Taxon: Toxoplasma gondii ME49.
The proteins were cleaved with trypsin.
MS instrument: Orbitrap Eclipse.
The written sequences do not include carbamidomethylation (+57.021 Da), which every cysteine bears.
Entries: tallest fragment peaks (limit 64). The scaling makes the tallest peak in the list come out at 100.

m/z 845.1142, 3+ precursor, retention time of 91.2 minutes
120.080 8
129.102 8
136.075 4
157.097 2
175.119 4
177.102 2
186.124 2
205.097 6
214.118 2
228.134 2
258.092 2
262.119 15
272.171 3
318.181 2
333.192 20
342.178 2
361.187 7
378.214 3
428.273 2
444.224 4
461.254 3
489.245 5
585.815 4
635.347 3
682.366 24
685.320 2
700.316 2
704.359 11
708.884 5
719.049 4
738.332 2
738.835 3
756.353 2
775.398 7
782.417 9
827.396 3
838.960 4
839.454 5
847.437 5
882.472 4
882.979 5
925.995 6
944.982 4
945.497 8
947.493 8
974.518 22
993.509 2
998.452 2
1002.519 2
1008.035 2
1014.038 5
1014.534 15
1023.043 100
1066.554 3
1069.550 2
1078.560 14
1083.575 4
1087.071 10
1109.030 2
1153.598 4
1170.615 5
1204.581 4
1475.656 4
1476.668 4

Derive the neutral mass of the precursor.
2532.321 Da = 3 × (m/z − 1.00728).

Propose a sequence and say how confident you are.
FGGVQPPSSLFFVSPSAVTAERPR (very strong)

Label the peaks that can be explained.
imm. F at 120.080 | internal GV-CO at 129.102 | internal GV at 157.097 | y(1) at 175.119 | a(2) at 177.102 | b(2) at 205.097 | internal GGV at 214.118 | internal VQ at 228.134 | b(3) at 262.119 | y(2) at 272.171 | a(4) at 333.192 | internal GGVQ at 342.178 | b(4) at 361.187 | y(3) at 428.273 | a(5) at 461.254 | b(5) at 489.245 | y(11)^2 at 585.815 | y(12)^2 at 635.347 | y(13)^2 at 708.884 | y(14)^2 at 782.417 | y(15)^2 at 838.960 | y(16)^2 at 882.472 | y(16)^2 iso1 at 882.979 | y(17)^2 at 925.995 | y(18)^2 at 974.518 | y(19)-H2O^2 at 1014.038 | y(19)-NH3^2 at 1014.534 | y(19)^2 at 1023.043 | y(10)-NH3 at 1066.554 | y(20)-NH3^2 at 1078.560 | y(20)^2 at 1087.071 | y(11)-NH3 at 1153.598 | y(11) at 1170.615